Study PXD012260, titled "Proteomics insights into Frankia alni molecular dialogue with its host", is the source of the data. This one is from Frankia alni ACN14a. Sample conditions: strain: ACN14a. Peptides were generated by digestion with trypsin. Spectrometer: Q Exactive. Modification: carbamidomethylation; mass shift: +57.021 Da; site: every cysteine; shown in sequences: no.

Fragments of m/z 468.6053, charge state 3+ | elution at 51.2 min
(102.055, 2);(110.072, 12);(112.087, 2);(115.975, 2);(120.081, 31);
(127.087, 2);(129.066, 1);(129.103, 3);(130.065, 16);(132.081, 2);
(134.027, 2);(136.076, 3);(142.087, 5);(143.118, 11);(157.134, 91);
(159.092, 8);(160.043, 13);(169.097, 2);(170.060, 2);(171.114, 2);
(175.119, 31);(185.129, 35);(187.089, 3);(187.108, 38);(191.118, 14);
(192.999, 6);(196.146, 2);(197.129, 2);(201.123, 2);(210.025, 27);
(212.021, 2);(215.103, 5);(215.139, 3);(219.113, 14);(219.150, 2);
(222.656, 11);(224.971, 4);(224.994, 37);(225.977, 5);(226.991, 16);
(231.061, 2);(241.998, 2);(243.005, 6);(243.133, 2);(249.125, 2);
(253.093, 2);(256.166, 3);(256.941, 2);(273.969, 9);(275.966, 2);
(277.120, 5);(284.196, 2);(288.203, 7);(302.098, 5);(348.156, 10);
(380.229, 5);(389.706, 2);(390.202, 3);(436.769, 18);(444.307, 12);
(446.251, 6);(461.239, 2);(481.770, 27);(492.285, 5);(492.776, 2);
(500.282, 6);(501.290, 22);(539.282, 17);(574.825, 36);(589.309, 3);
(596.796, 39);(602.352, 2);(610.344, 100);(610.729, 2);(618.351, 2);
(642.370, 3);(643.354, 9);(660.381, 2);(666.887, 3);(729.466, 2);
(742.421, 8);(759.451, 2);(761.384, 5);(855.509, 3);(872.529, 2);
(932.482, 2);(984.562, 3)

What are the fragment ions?
y1: 175.119
y2: 288.203
y3: 444.307
y3^2: 222.656
y5: 660.381
y6: 759.451
y6^2: 380.229
y7: 872.529
y7^2: 436.769
y8^2: 501.290
y9^2: 574.825
y10^2: 610.344
y11^2: 666.887
b2: 185.129
b3: 256.166
y5-H2O: 642.370
y5-NH3: 643.354
y6-NH3: 742.421
y7-NH3: 855.509
y8-H2O^2: 492.285
y8-NH3^2: 492.776
a2: 157.134
int AF-CO: 191.118
int VT: 201.123
int EL-CO: 215.139
int AF: 219.113
int EL: 243.133
int FE-CO: 249.125
int FE: 277.120
int AFE: 348.156
int FEL: 390.202
int LAFE: 461.239
immonium E: 102.055
immonium R-NH3: 112.087
immonium F: 120.081

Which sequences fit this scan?
ALAFELVTDRIR, almost certain, 99%

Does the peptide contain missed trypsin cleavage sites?
1 found, after R10.

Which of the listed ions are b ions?
b2 and b3.

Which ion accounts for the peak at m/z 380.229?
m/z 380.229: y6^2, the last 6 residues (VTDRIR), charge 2+.